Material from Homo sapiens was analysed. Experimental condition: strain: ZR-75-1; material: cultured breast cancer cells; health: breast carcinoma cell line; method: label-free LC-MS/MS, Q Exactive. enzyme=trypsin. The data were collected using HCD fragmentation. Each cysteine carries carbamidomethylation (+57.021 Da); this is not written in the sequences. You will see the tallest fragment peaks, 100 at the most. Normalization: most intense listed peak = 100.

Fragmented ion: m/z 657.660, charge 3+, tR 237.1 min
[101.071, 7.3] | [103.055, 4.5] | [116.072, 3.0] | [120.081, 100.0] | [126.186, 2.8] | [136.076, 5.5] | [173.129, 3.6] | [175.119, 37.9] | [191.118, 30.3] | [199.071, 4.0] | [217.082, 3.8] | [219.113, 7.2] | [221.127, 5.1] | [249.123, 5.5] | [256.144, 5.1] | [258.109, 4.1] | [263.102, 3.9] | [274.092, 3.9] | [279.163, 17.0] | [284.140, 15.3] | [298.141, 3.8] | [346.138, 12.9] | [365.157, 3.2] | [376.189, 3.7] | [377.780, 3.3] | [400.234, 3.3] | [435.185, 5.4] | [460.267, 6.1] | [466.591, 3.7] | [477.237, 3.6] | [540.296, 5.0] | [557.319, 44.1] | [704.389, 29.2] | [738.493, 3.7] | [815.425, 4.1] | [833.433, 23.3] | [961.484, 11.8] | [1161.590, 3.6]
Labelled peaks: 175.119 = y1 +R, 460.267 = y3 +WV, 557.319 = y4 +P, 279.163 = y4++, 704.389 = y5 +F, 833.433 = y6 +E, 961.484 = y7 +Q, 219.113 = b2 +AF, 435.185 = b4 +DT, 540.296 = y4-NH3, 815.425 = y6-H2O, 191.118 = a2, 199.071 = internal DT-H2O, 217.082 = internal DT, 221.127 = internal TF-CO, 249.123 = internal TF, 256.144 = internal PW-CO, 258.109 = internal QE, 263.102 = internal FD, 284.140 = internal PW, 376.189 = internal FLD, 477.237 = internal DTFL, 101.071 = imm Q, 120.081 = imm F
Assignment: AFDTFLDSLQEFPWVR
Reliability: 99%
Intensity explained: 86%
Backbone bonds with an ion: 8 of 15
Source protein: Death domain-containing protein CRADD (CRADD, P78560)
Organism: Homo sapiens
Observed mass: 1969.958 Da
Order not shown by the fragments: A1-F2, D3-T4, F5-L9, W14-V15